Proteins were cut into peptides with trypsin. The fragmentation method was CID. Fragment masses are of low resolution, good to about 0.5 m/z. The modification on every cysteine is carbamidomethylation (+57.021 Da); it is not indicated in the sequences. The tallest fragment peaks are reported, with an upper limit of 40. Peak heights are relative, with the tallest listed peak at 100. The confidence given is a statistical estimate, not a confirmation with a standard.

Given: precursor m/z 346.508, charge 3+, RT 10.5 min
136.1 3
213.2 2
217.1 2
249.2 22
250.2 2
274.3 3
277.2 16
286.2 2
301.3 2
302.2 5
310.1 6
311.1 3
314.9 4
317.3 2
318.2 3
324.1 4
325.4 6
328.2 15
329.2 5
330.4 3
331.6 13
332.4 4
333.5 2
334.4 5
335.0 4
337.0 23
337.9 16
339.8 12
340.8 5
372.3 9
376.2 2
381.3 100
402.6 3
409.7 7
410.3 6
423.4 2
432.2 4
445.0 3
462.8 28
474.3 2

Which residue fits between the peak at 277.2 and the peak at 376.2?
Difference 99.0, in line with valine (V) (residue mass 99.1).

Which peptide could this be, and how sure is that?
LYVGSM[Oxidation]HSK
Confidence: 95%

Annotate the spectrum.
136.1	imm Y
249.2	a2+
277.2	b2+
331.6	y6++
372.3	y7-H2O++
376.2	b3+
381.3	y7++
462.8	y8++

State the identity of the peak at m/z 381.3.
m/z 381.3 corresponds to y7++, i.e. the last 7 residues (VGSMHSK), charge 2+.